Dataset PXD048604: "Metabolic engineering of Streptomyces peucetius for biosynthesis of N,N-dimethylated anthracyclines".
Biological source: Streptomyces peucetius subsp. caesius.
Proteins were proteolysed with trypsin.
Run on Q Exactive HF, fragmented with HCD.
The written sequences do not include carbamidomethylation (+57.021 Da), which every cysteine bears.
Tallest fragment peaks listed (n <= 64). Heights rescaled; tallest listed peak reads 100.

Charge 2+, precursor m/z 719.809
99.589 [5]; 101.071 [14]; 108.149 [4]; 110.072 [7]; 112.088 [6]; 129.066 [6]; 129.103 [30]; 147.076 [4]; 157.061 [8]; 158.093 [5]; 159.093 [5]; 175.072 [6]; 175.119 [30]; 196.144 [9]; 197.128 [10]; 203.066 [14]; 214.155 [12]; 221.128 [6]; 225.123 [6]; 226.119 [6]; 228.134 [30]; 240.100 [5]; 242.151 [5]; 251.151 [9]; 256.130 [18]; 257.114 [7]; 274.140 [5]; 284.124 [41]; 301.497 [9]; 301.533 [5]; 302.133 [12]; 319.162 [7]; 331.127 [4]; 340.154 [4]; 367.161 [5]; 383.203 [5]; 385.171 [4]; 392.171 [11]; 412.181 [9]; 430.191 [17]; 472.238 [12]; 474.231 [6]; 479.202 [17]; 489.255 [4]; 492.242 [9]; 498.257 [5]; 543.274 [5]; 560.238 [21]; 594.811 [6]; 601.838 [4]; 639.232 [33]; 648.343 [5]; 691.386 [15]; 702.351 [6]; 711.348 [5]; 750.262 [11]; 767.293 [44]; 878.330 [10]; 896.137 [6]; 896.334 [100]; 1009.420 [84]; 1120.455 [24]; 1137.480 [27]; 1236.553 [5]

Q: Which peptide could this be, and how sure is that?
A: N(deam)SVQIEQCSGCR
How sure: 99%
Next best: none

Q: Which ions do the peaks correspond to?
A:
- y1+, 175.12
- y3+, 392.17
- y4+, 479.20
- y5+, 639.23
- y6+, 767.29
- y7+, 896.33
- y8+, 1009.42
- y9+, 1137.48
- y10+, 1236.55
- b2+, 203.07
- b3+, 302.13
- b4+, 430.19
- b5+, 543.27
- y1-NH3+, 158.09
- y6-NH3+, 750.26
- y7-H2O+, 878.33
- y9-NH3+, 1120.46
- y9-H2O++, 560.24
- b3-H2O+, 284.12
- b4-H2O+, 412.18
- a2+, 175.07
- a3+, 274.14
- int. QI-CO, 214.16
- int. VQ, 228.13
- int. QI, 242.15
- Imm-Q, 101.07
- Imm-R-NH3, 112.09

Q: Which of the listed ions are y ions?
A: y1, y3, y4, y5, y6, y7, y8, y9 and y10.